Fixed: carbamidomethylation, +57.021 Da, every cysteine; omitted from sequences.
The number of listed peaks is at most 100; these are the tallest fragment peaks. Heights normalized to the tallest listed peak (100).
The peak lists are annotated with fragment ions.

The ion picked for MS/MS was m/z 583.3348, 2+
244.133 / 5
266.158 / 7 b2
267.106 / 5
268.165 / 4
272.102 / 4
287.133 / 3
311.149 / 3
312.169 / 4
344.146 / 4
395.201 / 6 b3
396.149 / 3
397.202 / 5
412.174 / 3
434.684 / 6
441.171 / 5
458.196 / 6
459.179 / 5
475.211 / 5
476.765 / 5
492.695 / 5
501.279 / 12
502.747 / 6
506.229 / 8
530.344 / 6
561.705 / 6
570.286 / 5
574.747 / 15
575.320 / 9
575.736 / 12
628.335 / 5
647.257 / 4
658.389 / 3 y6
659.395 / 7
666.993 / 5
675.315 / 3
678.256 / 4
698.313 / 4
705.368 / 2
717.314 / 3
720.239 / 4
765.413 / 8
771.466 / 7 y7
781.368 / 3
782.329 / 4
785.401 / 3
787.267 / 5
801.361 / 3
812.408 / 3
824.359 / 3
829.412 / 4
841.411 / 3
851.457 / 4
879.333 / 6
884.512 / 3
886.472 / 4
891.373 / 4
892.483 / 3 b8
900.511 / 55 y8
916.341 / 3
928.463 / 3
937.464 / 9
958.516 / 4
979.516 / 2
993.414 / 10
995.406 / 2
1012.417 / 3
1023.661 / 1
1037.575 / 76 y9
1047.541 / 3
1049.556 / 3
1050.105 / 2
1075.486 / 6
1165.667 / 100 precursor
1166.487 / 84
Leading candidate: KHEIEAAIVR, probability 0.95
Monoisotopic mass: 1164.6615 Da; Share of listed intensity explained: 40%; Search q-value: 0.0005; Residues the ladder does not order: E5-I8, V9-R10

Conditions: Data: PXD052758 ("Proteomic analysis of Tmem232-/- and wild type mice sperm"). Species sampled: Mus musculus. Experimental condition: material: sperm from caudal epididymis; time: 8 weeks old; multiplexed genotypes: Tmem232 knockout and wild type. Digestion of the proteins employed trypsin. Data acquired on timsTOF Pro. The peak lists were processed by MaxQuant, which moves fragments of known charge to their 1+ m/z.